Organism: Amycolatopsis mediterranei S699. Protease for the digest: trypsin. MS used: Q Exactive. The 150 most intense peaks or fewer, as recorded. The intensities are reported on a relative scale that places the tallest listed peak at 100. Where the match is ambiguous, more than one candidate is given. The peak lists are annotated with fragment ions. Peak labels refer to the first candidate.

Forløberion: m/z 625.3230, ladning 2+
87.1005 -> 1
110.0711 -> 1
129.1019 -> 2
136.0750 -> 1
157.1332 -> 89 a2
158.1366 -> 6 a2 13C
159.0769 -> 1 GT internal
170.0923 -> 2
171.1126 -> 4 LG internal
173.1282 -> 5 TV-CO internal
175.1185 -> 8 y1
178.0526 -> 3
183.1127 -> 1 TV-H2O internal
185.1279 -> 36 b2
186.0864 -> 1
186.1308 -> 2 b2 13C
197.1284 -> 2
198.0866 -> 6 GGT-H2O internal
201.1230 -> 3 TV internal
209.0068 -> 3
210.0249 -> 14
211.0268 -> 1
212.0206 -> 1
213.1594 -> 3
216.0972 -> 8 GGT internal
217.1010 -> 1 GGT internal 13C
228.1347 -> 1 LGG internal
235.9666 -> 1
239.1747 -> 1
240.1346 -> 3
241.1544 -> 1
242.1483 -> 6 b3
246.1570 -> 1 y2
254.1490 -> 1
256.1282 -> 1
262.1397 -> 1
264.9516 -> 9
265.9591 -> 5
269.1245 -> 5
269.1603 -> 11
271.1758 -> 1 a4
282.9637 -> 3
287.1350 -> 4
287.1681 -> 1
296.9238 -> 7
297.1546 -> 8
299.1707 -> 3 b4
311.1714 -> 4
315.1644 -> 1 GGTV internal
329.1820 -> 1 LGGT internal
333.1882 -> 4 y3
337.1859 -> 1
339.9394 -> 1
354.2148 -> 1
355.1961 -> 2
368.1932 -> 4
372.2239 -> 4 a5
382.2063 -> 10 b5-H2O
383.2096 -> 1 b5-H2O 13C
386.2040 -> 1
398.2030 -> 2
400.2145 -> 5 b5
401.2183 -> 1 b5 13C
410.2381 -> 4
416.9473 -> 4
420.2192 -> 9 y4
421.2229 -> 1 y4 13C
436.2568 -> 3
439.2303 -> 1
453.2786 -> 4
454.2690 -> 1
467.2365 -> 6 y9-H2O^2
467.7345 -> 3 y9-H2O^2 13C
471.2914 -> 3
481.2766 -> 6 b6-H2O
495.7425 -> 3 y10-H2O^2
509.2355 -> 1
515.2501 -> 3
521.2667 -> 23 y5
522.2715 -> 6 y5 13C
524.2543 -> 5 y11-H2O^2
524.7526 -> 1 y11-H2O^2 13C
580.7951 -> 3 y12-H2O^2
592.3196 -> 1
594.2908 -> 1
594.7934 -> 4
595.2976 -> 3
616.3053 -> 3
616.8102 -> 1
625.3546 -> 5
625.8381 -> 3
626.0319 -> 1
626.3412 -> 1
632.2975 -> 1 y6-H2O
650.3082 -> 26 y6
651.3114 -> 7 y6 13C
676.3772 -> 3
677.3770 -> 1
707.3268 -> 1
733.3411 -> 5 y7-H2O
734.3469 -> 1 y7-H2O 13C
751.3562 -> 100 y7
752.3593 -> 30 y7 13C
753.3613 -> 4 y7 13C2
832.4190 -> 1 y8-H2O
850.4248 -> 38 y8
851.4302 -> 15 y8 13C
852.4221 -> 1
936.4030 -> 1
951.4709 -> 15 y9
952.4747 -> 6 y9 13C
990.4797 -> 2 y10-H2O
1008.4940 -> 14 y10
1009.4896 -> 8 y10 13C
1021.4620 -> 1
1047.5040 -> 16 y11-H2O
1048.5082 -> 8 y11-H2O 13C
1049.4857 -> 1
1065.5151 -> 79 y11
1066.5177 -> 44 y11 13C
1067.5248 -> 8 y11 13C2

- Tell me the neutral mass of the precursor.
  Computed: 1248.631 Da. Method: (m/z − 1.00728) × 2.

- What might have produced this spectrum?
  * ALGGTVTETSSAR: very high

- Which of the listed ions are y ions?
  y1, y2, y3, y4, y5, y6, y7, y8, y9, y10 and y11.

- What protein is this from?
  DUF3000 domain-containing protein (RAM_13430, A0A9R0NV40), residues 112 to 124.